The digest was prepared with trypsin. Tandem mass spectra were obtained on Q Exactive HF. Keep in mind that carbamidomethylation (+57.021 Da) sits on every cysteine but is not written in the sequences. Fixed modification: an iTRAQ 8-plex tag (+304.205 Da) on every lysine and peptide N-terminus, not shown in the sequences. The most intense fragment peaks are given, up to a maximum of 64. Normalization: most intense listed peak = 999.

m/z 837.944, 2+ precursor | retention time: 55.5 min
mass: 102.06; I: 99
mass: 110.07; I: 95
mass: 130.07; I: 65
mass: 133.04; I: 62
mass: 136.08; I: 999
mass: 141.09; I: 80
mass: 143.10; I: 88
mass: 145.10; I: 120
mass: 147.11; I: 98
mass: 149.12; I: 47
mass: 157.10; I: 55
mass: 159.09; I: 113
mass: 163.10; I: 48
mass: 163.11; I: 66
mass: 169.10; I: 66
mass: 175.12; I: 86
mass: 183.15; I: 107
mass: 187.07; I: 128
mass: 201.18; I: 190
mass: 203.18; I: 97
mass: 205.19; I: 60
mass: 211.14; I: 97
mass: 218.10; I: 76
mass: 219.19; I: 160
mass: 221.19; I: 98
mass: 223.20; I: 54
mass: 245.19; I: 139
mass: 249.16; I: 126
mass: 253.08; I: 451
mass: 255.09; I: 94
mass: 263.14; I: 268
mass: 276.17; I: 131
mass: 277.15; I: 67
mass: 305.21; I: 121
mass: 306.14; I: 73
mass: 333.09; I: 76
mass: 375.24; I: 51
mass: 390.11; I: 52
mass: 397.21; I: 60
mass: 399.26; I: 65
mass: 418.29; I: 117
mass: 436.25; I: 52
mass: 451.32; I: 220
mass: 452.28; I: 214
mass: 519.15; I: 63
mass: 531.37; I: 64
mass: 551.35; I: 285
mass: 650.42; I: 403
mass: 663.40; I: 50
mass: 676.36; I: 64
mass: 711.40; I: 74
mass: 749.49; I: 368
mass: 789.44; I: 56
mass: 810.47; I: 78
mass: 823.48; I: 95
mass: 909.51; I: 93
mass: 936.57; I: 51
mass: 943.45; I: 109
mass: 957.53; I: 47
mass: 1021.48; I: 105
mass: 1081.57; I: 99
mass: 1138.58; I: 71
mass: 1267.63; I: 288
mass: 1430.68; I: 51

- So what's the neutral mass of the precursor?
  Neutral mass: 1673.873 Da; formula: (m/z − 1.00728) × 2.

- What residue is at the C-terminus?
  The residue is leucine or isoleucine (L/I).

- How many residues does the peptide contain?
  Residue count: 12.

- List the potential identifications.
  {"FVVVCGDGEYII": "99%"}

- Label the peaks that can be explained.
  * 136.08 = Imm-Y
* 650.42 = b3
* 749.49 = b4
* 1267.63 = b9
* 551.35 = b2
* 452.28 = b1
* 245.19 = y2
* 1081.57 = b7
* 102.06 = Imm-E
* 909.51 = b5
* 333.09 = internal-CGD
* 1138.58 = b8
* 133.04 = Imm-C(cam)
* 390.11 = internal-CGDG
* 1430.68 = b10

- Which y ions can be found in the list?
  y2.